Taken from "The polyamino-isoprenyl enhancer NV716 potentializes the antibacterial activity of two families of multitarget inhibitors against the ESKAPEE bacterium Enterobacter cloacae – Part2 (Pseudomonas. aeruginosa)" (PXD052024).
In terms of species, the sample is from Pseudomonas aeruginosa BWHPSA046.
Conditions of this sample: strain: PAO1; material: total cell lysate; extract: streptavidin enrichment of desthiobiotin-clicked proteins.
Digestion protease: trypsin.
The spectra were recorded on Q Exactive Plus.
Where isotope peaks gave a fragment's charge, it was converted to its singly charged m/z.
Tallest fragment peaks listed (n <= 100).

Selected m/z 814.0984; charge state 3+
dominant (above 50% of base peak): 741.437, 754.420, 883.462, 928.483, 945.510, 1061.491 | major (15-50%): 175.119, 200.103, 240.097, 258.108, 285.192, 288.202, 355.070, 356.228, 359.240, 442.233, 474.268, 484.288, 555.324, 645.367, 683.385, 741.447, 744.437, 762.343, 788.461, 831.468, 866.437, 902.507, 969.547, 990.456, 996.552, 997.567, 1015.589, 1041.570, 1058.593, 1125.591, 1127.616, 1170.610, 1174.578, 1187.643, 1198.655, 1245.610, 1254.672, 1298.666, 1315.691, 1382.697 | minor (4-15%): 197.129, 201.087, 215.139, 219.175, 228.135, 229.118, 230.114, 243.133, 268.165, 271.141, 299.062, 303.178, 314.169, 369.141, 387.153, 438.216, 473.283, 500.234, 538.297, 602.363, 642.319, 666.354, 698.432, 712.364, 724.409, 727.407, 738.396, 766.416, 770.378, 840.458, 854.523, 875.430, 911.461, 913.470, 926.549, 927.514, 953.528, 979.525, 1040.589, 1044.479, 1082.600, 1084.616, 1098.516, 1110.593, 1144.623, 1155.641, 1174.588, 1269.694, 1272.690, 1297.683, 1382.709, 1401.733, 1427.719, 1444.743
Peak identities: no ion series assigned
Possible identities: none found
Neutral mass: 2439.273 Da